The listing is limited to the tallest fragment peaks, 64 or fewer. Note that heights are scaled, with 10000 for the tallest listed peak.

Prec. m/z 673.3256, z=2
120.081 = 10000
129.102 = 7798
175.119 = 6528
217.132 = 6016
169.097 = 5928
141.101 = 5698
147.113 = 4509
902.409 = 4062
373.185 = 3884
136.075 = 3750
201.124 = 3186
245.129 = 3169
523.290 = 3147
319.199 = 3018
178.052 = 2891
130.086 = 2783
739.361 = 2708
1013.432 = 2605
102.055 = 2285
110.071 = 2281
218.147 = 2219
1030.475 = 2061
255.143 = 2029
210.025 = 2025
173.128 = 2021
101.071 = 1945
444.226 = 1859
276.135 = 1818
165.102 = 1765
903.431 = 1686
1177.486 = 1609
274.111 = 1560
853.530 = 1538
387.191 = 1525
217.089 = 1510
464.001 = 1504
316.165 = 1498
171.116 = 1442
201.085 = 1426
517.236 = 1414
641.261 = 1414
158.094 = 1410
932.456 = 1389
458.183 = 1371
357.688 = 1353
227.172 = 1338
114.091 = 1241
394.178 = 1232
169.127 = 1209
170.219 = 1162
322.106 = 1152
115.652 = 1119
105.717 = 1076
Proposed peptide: APFQYSEGFTAK - 99%
Mods: none
Theoretical neutral mass: 1344.6350 Da
Error: +1.2 ppm
Explained intensity: 61%
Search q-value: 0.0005
Protein's organism: Mus musculus
Order not fixed by the main ion series: A1-P2, S6-E7, G8-F9
What each peak is: Imm-Q (101.071), Imm-E (102.055), Imm-F (120.081), y1-H2O (129.102), y1-NH3 (130.086), Imm-Y (136.075), a2 (141.101), y1 (147.113), b2 (169.097), y2-NH3 (201.124), int PF-CO (217.132), y2 (218.147), int PF (245.129), int FQ (276.135), b3 (316.165), y3 (319.199), int PFQ (373.185), b4 (444.226), y5 (523.290), y7 (739.361), y8 (902.409), y9 (1030.475)

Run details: Sample origin: Mus musculus. Digestion: trypsin. Fragmentation by HCD; spectra measured on LTQ Orbitrap Velos.